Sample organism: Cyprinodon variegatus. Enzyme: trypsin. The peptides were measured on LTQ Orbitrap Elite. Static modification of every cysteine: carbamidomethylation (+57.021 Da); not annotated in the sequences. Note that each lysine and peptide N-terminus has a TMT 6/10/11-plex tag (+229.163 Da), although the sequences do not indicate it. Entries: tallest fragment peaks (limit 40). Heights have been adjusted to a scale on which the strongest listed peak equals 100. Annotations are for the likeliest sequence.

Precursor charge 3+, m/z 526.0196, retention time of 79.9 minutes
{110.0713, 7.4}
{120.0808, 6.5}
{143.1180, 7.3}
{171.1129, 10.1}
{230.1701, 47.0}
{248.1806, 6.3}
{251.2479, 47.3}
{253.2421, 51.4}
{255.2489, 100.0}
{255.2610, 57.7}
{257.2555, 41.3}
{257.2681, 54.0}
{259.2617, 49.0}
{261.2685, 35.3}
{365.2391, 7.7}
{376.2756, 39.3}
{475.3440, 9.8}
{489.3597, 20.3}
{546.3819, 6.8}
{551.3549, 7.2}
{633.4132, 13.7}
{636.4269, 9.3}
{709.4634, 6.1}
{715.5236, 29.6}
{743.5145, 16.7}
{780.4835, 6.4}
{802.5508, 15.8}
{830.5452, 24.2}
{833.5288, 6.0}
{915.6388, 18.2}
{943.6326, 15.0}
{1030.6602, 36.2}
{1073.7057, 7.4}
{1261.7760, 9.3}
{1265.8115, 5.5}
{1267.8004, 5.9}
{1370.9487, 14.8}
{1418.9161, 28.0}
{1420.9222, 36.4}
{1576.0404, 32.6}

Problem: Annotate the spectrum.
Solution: 230.1701 [intact tag], 365.2391 [y5-NH3++], 376.2756 [y1], 475.3440 [y2], 546.3819 [y3], 551.3549 [b7++], 633.4132 [y4], 715.5236 [a3], 743.5145 [b3], 802.5508 [a4], 830.5452 [b4], 833.5288 [y6], 915.6388 [a5], 943.6326 [b5], 1030.6602 [b6], 1576.0404 [p]

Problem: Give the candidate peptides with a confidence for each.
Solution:
* KGVSLSAVK | 0.99

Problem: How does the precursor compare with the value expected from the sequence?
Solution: We calculate m/z 526.0182, so the error is +2.6 ppm.